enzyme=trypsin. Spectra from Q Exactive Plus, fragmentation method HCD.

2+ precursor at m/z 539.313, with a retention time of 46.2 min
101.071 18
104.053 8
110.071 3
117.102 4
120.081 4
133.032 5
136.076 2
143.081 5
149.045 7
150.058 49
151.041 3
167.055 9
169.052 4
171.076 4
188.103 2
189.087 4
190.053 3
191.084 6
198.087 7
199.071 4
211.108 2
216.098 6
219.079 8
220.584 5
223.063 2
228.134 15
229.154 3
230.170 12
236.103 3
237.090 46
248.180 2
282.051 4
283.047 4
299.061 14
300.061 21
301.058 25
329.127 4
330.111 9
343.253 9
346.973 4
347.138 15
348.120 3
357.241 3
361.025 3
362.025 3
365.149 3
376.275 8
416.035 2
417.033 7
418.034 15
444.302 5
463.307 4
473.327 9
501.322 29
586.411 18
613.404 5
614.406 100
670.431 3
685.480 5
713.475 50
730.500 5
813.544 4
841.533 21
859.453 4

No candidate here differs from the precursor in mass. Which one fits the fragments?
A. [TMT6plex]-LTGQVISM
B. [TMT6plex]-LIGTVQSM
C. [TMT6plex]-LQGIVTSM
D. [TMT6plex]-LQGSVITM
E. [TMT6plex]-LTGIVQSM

E, that is, [TMT6plex]-LTGIVQSM.

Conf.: very high
Peaks accounted for: 101.071: imm Q | 104.053: imm M | 150.058: y1 | 188.103: int(QS-CO) | 198.087: int(QS-H2O) | 216.098: int(QS) | 219.079: y2-H2O | 228.134: int(VQ) | 230.170: whole tag | 237.090: y2 | 343.253: b1 | 347.138: y3-H2O | 348.120: y3-NH3 | 365.149: y3 | 444.302: b2 | 473.327: a3 | 501.322: b3 | 586.411: a4 | 614.406: b4 | 685.480: a5 | 713.475: b5 | 841.533: b6